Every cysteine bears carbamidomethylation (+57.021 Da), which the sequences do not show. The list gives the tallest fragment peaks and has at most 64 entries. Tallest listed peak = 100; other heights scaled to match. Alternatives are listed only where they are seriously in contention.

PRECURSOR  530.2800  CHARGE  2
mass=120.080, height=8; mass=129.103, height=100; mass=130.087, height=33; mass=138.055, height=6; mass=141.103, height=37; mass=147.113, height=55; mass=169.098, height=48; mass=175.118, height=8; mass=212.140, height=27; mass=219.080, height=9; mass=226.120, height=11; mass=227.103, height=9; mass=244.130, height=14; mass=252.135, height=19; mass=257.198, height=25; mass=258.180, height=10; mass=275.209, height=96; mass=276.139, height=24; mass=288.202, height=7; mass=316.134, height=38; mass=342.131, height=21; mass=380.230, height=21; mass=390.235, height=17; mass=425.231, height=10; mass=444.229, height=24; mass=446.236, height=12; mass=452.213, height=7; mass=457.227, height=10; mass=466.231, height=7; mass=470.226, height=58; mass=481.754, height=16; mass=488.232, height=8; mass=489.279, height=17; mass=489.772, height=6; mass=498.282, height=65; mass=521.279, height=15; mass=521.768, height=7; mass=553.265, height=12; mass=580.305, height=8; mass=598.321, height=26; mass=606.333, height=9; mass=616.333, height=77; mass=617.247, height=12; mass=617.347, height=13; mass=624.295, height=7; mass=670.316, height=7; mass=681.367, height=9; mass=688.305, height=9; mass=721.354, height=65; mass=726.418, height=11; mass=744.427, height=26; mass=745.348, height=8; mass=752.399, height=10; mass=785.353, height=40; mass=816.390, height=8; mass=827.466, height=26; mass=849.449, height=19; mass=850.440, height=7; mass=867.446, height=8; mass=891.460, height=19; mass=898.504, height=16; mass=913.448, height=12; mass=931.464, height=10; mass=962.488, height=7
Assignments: {"y1+": 147.113, "y2+": 275.209, "y3+": 390.235, "y5+": 616.333, "y6+": 744.427, "y7+": 891.460, "y7++": 446.236, "y8++": 481.754, "b2+": 169.098, "b3+": 316.134, "b4+": 444.229, "b7+": 785.353, "b8+": 913.448, "b8++": 457.227, "y1-H2O+": 129.103, "y1-NH3+": 130.087, "y2-H2O+": 257.198, "y2-NH3+": 258.180, "y5-H2O+": 598.321, "y6-H2O+": 726.418, "y7-CH4SO+": 827.466, "y8-CH4SO+": 898.504, "b3-CH4SO+": 252.135, "b4-CH4SO+": 380.230, "b7-CH4SO+": 721.354, "b8-CH4SO+": 849.449, "a2+": 141.103, "prec-CH4SO++": 498.282, "prec-H2O++": 521.279, "prec-NH3++": 521.768, "AM[Oxidation] internal": 219.080, "PE internal": 227.103, "DK internal": 244.130, "M[Oxidation]K internal": 276.139, "PED internal": 342.131, "KPED internal": 470.226}
Interpretation: PAM[Oxidation]KPEDKK
Confidence: 99%
Other possibilities: none in contention
Chemical formula: C45H78N12O15S
Explained intensity: 81%
Backbone bonds with an ion: 7 of 8
Protein match: Lysine--tRNA ligase (KARS1, Q15046)
Residues the ladder does not order: P5-E6

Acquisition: The biological source of the sample is Homo sapiens. Fragmentation | HCD.